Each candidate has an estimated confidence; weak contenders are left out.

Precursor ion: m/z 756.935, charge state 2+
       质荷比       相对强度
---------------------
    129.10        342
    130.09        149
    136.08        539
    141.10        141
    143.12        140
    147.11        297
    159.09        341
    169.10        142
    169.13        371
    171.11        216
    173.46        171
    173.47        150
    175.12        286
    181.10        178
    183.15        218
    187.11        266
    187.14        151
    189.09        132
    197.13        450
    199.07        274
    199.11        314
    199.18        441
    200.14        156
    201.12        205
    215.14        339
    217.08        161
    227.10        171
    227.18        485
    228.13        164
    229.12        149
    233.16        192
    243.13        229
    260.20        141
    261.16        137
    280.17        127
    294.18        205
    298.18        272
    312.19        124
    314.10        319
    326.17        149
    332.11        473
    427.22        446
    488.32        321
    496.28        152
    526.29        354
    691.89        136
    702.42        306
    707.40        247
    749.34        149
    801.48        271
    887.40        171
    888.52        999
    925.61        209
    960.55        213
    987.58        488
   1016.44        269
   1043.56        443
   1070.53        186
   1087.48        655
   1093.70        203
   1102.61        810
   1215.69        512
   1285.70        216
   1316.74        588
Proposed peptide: no peptide assigned
Precursor neutral mass: 1511.855 Da

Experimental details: Fecal and culture pellets lysed in SDS/DTT with sonication, TCA/acetone precipitation, urea resolubilisation, iodoacetamide alkylation, FASP trypsin digestion, desalting; spike-in mixes analysed by nanoLC-MS/MS (XSelect CSH C18) on Orbitrap Fusion in DDA mode. Sample details: organism: mouse gut microbiome with Escherichia coli spike-in; material: feces peptides spiked with E. coli peptides; treatment: 13C-labeled E. coli peptide spike-in; dose: 2 atom% 13C. The peptides come from proteins digested with trypsin. Fragmentation by HCD; spectra measured on Orbitrap Fusion.